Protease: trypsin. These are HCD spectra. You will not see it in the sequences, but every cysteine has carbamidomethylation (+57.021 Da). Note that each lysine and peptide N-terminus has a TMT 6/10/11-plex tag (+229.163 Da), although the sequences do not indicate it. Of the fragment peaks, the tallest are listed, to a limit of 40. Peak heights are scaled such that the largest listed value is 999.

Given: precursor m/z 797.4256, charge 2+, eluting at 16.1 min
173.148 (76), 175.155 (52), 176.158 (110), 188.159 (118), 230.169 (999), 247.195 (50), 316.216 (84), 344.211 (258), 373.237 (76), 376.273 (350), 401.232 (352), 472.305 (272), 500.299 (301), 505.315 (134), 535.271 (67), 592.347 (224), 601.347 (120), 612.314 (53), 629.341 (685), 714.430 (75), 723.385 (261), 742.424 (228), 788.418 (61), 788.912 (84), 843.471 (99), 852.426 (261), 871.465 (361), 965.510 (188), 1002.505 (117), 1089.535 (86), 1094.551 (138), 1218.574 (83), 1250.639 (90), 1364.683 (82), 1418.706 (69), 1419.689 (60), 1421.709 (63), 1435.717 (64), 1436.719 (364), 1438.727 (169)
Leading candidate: NGVEIEMSEK [99%]
PTMs: only the fixed ones | Monoisotopic mass: 1592.8486 Da | Error: -7.5 ppm | Cleavages seen: 9 of 9 | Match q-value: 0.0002 | Order taken from the database: none
Ions assigned:
173.148 76 ?
175.155 52 ?
176.158 110 ?
188.159 118 ?
230.169 999 intact tag
247.195 50 ?
316.216 84 a1
344.211 258 b1
373.237 76 a2
376.273 350 y1
401.232 352 b2
472.305 272 a3
500.299 301 b3
505.315 134 y2
535.271 67 ?
592.347 224 y3
601.347 120 a4
612.314 53 b4-17
629.341 685 b4
714.430 75 a5
723.385 261 y4
742.424 228 b5
788.418 61 precursor-18^2
788.912 84 precursor-17^2
843.471 99 a6
852.426 261 y5
871.465 361 b6
965.510 188 y6
1002.505 117 b7
1089.535 86 b8
1094.551 138 y7
1218.574 83 b9
1250.639 90 y9
1364.683 82 ?
1418.706 69 ?
1419.689 60 ?
1421.709 63 ?
1435.717 64 ?
1436.719 364 ?
1438.727 169 ?